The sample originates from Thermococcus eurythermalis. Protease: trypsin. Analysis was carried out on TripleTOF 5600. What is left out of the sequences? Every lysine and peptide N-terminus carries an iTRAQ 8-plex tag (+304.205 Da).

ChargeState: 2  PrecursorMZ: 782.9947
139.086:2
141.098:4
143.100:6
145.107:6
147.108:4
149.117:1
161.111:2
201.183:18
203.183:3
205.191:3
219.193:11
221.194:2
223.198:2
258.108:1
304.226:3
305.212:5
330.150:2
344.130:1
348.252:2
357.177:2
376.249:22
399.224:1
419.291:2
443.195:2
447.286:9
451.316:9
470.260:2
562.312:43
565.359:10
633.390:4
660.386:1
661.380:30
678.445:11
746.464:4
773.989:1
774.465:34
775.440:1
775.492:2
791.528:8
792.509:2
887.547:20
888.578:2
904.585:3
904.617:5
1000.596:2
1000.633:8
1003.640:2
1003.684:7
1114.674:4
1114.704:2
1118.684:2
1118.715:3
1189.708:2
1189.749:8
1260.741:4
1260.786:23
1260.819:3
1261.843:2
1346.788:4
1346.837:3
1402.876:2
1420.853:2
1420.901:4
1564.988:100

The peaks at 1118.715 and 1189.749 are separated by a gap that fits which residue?
Subtraction gives 71.034, which matches the residue mass of alanine (A) (71.037).

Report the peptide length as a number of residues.
The peptide is 9 residues long.

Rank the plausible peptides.
AADVIIINK
How sure: 99%

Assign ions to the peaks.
{"1564.988": "precursor", "562.312": "b3", "774.465": "b5", "661.380": "b4", "376.249": "b1", "887.547": "b6", "678.445": "y3", "565.359": "y2", "451.316": "y1", "447.286": "b2", "1000.633": "b7", "791.528": "y4", "1189.749": "y8", "1003.684": "y6", "305.212": "tag ion", "904.617": "y5", "1114.674": "b8", "633.390": "a4", "746.464": "a5", "1118.715": "y7", "348.252": "a1", "419.291": "a2", "773.989": "precursor-H2O 2+", "399.224": "internal-ADVI"}

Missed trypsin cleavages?
Zero missed sites.

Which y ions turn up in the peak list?
y1, y2, y3, y4, y5, y6, y7 and y8.

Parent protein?
GTPase (TEU_01165, A0A097QRG4), residues 265 to 273.